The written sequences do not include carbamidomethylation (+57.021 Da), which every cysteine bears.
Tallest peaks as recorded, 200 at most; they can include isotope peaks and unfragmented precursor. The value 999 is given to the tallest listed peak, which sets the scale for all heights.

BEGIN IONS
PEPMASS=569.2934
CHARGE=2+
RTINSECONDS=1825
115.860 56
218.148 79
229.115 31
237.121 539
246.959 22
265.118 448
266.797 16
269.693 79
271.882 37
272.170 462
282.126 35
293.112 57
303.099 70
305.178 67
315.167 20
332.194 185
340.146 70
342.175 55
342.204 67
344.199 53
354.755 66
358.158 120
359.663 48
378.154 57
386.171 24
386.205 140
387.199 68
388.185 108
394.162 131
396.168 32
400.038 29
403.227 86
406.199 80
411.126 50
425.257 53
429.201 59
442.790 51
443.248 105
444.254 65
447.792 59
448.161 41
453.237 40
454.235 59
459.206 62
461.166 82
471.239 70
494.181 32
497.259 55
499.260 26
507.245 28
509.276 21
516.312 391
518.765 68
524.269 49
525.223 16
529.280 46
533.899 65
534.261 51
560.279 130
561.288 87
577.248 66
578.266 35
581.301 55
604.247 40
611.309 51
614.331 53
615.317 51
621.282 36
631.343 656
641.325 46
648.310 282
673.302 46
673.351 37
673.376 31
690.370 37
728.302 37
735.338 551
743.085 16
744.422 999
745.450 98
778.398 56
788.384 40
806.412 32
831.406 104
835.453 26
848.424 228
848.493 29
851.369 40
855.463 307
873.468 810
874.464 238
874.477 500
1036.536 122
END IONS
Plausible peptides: {"TYELDLANAK": 0.99}
Monoisotopic mass: 1136.5714 Da; Precursor error: +0.8 ppm; Cleavages seen: 8 of 9; From protein: DUF4139 domain-containing protein (CCNA_01089, A0A0H3C7A5); Taxon: Caulobacter vibrioides; Residues whose order the peaks leave open: A9-K10
Marked peaks: 218.148 y2; 332.194 y3; 403.227 y4; 516.312 y5; 631.343 y6; 744.422 y7; 873.468 y8; 1036.536 y9; 518.765 y9^2+; 265.118 b2; 394.162 b3; 507.245 b4; 315.167 y3-17; 386.205 y4-17; 855.463 y8-18; 788.384 b7-18; 237.121 a2; 560.279 p-18^2+; 293.112 int. YE; 342.204 int. LDL; 358.158 int. ELD; 388.185 int. YEL-18; 406.199 int. YEL; 874.464 y8 isotope; 874.477 y8 isotope

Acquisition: Species sampled: Caulobacter vibrioides NA1000. Protease for the digest: trypsin. MS instrument: timsTOF Pro.